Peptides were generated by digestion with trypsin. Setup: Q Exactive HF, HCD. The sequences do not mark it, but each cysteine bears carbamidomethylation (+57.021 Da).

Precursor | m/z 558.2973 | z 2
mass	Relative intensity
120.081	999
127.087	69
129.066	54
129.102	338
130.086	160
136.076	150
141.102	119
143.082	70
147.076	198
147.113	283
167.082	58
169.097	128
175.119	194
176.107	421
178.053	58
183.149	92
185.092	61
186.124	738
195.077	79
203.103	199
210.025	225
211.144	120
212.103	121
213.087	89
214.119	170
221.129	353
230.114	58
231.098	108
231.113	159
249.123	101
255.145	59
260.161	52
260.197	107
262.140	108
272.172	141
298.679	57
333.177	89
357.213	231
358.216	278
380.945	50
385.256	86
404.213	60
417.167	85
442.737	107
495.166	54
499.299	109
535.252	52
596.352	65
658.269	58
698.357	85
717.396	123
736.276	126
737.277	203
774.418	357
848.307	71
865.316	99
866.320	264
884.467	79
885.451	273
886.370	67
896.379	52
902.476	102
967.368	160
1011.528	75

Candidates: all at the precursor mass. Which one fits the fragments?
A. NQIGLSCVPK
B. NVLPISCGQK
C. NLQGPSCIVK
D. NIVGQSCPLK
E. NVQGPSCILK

It is E, NVQGPSCILK.

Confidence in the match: 0.99
Labelled peaks: 147.113 y1, 260.197 y2, 717.396 y6, 774.418 y7, 902.476 y8, 214.119 b2, 129.102 y1-H2O, 130.086 y1-NH3, 884.467 y8-H2O, 885.451 y8-NH3, 442.737 y8-H2O++, 186.124 a2